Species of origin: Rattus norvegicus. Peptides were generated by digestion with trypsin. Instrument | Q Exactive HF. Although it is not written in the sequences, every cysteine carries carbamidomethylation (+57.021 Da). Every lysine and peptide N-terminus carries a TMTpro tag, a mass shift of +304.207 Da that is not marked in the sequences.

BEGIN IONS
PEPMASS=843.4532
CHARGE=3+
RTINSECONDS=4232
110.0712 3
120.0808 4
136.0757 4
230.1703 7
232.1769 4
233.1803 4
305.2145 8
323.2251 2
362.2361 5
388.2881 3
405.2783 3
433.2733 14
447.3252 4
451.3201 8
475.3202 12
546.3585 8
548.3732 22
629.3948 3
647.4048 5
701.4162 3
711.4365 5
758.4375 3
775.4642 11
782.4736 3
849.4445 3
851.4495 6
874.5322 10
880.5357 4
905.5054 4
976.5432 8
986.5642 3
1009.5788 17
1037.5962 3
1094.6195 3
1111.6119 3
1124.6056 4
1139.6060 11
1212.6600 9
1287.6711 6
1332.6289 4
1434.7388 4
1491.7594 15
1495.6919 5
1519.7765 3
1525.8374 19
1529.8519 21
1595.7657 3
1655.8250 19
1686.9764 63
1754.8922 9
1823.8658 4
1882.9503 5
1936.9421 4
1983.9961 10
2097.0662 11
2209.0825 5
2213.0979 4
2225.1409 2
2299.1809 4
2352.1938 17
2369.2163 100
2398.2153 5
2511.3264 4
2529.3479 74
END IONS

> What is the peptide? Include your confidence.
QITQVYGFYDECLRK
Assignment confidence: 0.99
Other possibilities: -

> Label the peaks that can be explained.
{"1009.5788": "y5", "1491.7594": "y9", "433.2733": "b1", "775.4642": "b4", "874.5322": "b5", "305.2145": "tag ion", "451.3201": "y1", "546.3585": "b2", "1287.6711": "y7", "647.4048": "b3", "136.0757": "imm. Y", "1124.6056": "y6", "880.5357": "y4", "120.0808": "imm. F", "1434.7388": "y8", "1037.5962": "b6", "1094.6195": "b7", "629.3948": "b3-H2O", "1519.7765": "b10", "405.2783": "a1", "758.4375": "b4-NH3"}

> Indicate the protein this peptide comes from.
Serine/threonine-protein phosphatase 2A catalytic subunit alpha isoform (Ppp2ca, P63331), residues 122 to 136 (not unique: other genes encoding it, 3).

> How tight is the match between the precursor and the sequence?
From the calculated m/z, 843.4536, an error of -0.5 ppm follows.

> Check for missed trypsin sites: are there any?
1 missed: after R14.

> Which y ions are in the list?
y1, y4, y5, y6, y7, y8 and y9.